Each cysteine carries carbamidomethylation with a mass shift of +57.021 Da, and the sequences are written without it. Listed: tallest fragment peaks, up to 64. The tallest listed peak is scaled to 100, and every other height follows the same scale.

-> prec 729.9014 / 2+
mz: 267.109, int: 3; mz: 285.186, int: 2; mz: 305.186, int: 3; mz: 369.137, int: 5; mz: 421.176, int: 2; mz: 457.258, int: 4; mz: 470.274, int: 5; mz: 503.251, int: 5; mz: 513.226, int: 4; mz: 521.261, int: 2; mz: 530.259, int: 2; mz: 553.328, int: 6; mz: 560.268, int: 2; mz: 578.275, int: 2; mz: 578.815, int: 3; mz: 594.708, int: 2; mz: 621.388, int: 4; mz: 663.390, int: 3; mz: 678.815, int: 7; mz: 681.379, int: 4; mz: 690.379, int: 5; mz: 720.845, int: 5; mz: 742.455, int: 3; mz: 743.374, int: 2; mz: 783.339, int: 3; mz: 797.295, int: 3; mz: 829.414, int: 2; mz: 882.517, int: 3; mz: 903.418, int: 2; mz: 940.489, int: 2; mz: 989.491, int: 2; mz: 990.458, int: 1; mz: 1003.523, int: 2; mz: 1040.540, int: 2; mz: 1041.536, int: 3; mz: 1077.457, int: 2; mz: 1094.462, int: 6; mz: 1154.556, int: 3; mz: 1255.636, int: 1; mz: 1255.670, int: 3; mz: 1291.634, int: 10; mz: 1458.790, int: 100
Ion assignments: 305.186 y3+, 521.261 y5+, 578.275 y6+, 1003.523 y10+, 1255.670 b12+, 503.251 y5-H2O+, 560.268 y6-H2O+, 578.815 y12-NH3++, 1458.790 precursor+
Proposed peptide: RELGVINVGDTTGK (fairly high)
Mods: none
Theoretical neutral mass: 1457.7838 Da
Mass error: +3.0 ppm
Share of listed intensity explained: 52%
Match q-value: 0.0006
Protein: 4-deoxy-L-threo-5-hexosulose-uronate ketol-isomerase (kduI, B8H5V5)
Protein positions: 78-91
Protein's organism: Caulobacter vibrioides
Observed mass: 1457.788 Da
Order not shown by the fragments: R1-G4, V5-V8, D10-T11, G13-K14

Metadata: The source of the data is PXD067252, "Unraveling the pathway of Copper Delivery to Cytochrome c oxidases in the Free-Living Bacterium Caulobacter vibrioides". Sample species: Caulobacter vibrioides NA1000. The sample: strain: NA1000; material: whole cells. Digestion was done with trypsin. Instrument for these spectra: timsTOF Pro.